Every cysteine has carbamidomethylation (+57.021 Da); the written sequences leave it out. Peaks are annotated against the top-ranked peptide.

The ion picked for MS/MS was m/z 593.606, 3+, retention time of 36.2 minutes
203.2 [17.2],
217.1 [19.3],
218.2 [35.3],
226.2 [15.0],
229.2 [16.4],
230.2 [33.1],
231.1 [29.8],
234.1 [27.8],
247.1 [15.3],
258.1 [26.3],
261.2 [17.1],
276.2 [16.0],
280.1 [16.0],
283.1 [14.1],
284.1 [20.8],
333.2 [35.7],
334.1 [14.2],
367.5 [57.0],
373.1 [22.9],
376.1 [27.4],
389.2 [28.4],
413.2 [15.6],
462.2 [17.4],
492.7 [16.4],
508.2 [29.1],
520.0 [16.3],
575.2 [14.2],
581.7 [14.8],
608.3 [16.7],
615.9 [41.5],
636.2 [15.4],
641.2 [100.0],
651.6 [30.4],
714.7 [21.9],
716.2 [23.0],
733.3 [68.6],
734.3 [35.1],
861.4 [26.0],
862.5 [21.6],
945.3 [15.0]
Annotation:
| m/z | ion |
|---|---|
| 234.1 | y2 +SK |
| 608.3 | y5 +FNI |
| 945.3 | y8 +AEH |
| 615.9 | y11^2 +GDI |
| 651.6 | y12^2 +A |
| 861.4 | y16^2 |
| 230.2 | b3 +GGD |
| 217.1 | y2-NH3 |
Ranking:
- GGDM(+15.99)TAGDIAEHFNISK, probability 99%
Elemental formula: C74H115N21O28S | Calculated mass: 1777.7941 Da | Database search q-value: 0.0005 | Protein's organism: Bacillus subtilis | Precursor neutral mass: 1777.796 Da | Order not shown by the fragments: G2-D3, M4-T5, G7-I9, A10-H12, F13-I15, S16-K17

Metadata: The specimen is from Bacillus subtilis subsp. subtilis NCIB 3610 = ATCC 6051 = DSM 10. Sample conditions: strain: NCIB 3610; material: pellicle biofilm cells; time: 32 h. The peptides come from proteins digested with trypsin. Fragmentation technique: HCD. Low-resolution MS/MS; allow 0.5 m/z on fragment masses.